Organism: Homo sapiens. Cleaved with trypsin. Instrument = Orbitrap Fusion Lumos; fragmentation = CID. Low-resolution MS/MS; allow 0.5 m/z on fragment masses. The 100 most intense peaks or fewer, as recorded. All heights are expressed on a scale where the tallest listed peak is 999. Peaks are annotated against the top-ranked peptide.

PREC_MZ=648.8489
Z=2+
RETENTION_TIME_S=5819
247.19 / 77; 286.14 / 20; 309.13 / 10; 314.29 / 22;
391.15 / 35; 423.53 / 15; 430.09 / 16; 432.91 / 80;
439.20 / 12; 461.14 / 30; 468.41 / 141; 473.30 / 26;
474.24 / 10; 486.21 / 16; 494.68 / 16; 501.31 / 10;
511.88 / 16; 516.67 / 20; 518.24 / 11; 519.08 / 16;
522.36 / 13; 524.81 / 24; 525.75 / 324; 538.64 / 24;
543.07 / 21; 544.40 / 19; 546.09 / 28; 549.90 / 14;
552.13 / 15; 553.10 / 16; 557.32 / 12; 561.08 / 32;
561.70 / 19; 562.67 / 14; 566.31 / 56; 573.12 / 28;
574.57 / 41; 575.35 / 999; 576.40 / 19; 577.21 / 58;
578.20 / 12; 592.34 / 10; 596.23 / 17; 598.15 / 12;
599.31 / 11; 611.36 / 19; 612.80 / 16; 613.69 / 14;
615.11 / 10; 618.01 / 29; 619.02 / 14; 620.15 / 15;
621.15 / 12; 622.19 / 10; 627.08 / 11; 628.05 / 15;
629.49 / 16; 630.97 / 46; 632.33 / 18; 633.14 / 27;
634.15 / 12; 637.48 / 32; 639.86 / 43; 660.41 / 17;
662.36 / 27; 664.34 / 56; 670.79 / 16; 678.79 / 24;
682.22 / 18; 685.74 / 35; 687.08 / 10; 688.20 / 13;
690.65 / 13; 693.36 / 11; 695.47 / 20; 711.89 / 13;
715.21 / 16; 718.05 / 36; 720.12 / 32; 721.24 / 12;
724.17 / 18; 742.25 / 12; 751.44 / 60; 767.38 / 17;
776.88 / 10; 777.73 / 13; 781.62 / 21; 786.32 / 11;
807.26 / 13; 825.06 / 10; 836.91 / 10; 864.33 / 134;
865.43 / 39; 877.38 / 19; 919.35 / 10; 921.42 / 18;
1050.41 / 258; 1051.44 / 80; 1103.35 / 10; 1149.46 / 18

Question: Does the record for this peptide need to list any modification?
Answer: Yes. Present: a TMT 6/10/11-plex tag on the N-terminus.

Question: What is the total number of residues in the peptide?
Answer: Peptide length = 10 residues.

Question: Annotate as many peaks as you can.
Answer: {"247.19": "y2", "432.91": "y4", "546.09": "y5", "577.21": "b3", "578.20": "b3 isotope", "633.14": "y6", "634.15": "y6 isotope", "639.86": "precursor-H2O++", "664.34": "b4", "720.12": "y7", "721.24": "y7 isotope", "751.44": "b5", "864.33": "b6", "865.43": "b6 isotope", "1050.41": "b8", "1051.44": "b8 isotope"}

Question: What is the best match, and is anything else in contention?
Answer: (tmt)-SLFSSIGEVE
ID confidence: almost certain, 99%
Lower-ranked matches: none close